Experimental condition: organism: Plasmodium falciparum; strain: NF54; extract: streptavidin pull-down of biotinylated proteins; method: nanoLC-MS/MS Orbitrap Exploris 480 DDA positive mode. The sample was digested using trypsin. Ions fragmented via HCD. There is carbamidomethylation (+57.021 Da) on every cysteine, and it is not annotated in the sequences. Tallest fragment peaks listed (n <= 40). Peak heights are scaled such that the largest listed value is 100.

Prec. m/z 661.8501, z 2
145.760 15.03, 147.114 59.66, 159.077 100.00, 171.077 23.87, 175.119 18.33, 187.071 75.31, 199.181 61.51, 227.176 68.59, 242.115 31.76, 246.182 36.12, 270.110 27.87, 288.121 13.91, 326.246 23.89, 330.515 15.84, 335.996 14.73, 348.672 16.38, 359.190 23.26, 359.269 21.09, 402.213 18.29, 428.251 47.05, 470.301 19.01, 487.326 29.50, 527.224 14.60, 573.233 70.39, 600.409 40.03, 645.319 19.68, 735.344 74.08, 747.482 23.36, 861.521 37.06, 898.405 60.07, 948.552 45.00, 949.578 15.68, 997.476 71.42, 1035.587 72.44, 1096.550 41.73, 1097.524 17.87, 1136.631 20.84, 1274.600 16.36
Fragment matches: {"y1": 147.11, "y2": 246.18, "y3": 359.27, "y4": 487.33, "y5": 600.41, "y6": 747.48, "y7": 861.52, "y8": 948.55, "y9": 1035.59, "y10": 1136.63, "b2": 187.07, "b3": 288.12, "y4-NH3": 470.30, "b3-H2O": 270.11, "a2": 159.08}
Proposed sequence: DATSSNFIQIVK
Estimated confidence: firm, 99%
Theoretical neutral mass: 1321.6878 Da
Error: -1.6 ppm
Share of listed intensity explained: 44%
Cleavages seen: 10 of 11
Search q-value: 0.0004